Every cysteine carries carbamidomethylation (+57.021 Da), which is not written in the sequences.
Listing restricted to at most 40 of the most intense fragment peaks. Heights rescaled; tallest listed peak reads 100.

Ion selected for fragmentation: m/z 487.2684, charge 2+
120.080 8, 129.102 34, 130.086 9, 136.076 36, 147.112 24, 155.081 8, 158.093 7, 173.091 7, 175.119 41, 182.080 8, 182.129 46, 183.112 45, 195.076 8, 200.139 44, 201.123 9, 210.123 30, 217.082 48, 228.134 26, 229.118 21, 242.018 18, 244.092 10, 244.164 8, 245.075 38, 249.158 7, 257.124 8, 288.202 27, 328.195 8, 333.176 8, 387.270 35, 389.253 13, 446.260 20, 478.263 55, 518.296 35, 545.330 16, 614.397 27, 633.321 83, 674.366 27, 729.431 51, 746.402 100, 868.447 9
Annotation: 175.12: y1 +R; 288.20: y2 +L; 389.25: y3 +T; 518.30: y4 +E; 633.32: y5 +D; 746.40: y6 +I; 228.13: b2 +QV; 158.09: y1-NH3; 210.12: b2-H2O; 200.14: a2; 478.26: prec-H2O^2; 201.12: internal ID-CO; 217.08: internal DE-CO; 229.12: internal ID; 245.08: internal DE
Candidates, best first:
- QVIDETLR 0.99
Mods: none
Chemical formula: C41H72N12O15
Calculated mass: 972.5240 Da
Backbone bonds with an ion: 6 of 7
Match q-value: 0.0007
Protein match: Cytochrome P450 20A1 (CYP20A1, A0A2B4SMW7)
Position in protein: 12-19
Protein's organism: Stylophora pistillata
Order not shown by the fragments: Q1-V2

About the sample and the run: Sample organism: Stylophora pistillata. The study asks how two pocilloporid corals, Stylophora pistillata and Pocillopora damicornis, adjust their proteomes to ocean acidification. Colonies were kept for about two months in seawater at control (~480 ppm), moderate (~940 ppm) or high (~2800 ppm) pCO2, and whole-body tissue was analysed by label-free quantitative proteomics with three or more replicates per species and treatment. Sample details: material: whole body tissue; treatment: seawater pCO2 ~480 ppm (control); time: 62 days; medium: seawater at 28 C; method: Q Exactive HF, label-free. The sample was digested using trypsin. Fragmentation: HCD.